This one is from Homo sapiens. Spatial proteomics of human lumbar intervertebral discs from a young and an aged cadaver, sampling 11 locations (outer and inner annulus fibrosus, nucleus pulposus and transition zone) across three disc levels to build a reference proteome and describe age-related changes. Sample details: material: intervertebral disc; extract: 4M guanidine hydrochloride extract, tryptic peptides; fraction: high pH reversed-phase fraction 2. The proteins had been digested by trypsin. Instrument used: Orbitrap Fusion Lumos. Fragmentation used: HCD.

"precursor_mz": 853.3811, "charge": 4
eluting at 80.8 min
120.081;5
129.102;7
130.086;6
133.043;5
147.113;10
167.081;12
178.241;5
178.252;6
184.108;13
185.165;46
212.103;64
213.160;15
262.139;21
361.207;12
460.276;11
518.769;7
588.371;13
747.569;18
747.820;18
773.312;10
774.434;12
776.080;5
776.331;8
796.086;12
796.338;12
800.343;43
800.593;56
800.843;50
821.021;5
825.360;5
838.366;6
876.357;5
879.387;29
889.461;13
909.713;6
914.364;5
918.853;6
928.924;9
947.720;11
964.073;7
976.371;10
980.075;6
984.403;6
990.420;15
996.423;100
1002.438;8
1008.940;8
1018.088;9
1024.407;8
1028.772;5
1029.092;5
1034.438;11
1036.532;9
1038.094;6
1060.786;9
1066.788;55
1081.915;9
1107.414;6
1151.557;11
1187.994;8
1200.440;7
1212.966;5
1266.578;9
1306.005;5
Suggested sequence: LVPNPGQEDADRDGVGDVC(+57.02)QDDFDADKVVDK + a sodium ion in place of a proton (+21.982 Da) (site open) (prob. 0.90)
From protein: Cartilage oligomeric matrix protein (COMP, P49747); Residues: 486-516
Peak identities:
120.081: imm F
129.102: y1-18
130.086: y1-17
133.043: imm C(cam)
147.113: y1
184.108: internal-PN-28
185.165: a2
212.103: internal-PN
213.160: b2
262.139: y2
361.207: y3
460.276: y4
518.769: y9^2+
588.371: y5
774.434: y7
776.080: y28^4+
776.331: y28^4+ 13C
800.343: y29^4+
800.593: y29^4+ 13C
800.843: y29^4+ 13C2
821.021: y22^3+
879.387: b17^2+
889.461: y8
928.924: b18^2+
964.073: y26^3+
996.423: y27^3+
1002.438: y18^2+
1008.940: b19^2+
1034.438: y28^3+
1036.532: y9
1066.788: y29^3+
1151.557: y10
1187.994: b22^2+
1266.578: y11